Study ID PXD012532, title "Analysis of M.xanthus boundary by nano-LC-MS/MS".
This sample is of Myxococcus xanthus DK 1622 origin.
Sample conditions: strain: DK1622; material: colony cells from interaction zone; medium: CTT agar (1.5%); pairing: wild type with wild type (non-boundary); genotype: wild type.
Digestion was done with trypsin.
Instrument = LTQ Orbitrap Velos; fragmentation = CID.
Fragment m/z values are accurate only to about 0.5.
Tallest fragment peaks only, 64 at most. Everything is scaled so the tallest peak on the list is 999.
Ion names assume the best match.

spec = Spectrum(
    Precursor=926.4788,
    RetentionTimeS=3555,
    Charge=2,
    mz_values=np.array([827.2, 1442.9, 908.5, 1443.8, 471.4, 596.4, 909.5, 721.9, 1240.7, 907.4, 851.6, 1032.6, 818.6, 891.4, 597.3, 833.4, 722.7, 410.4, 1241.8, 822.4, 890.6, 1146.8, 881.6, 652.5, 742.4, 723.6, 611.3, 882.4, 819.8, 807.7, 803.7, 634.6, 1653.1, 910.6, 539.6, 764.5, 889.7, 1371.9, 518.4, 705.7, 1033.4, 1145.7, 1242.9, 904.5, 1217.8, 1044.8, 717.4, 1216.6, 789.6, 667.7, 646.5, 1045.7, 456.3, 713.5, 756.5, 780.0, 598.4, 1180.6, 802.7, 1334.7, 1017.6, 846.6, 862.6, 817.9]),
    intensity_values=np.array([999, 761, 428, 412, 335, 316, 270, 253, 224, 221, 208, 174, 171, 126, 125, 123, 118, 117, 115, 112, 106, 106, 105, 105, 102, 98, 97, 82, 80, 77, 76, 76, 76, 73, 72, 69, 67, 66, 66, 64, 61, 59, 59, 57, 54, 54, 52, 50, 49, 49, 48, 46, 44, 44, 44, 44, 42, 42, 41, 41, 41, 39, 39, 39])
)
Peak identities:
* 518.4 = y4
* 646.5 = y5 +Q
* 717.4 = y6 +A
* 818.6 = y7 +T
* 889.7 = y8 +A
* 1145.7 = y10 +QQ
* 1216.6 = y11 +A
* 1442.9 = y13 +PE
* 721.9 = y13 2+
* 1653.1 = y15 +PI
* 827.2 = y15 2+
* 891.4 = y16 2+ +Q
* 410.4 = b4
* 1334.7 = b13
* 807.7 = a8
* 819.8 = y7 isotope
* 1443.8 = y13 isotope
Candidate: AQPIPEAQQATAQTLER - 99%
Modifications: none | Elemental formula: C78H130N24O28 | Precursor error: -3.0 ppm | Bonds covered: 10 of 16 | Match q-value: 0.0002 | Organism: Myxococcus xanthus | Precursor neutral mass: 1850.943 Da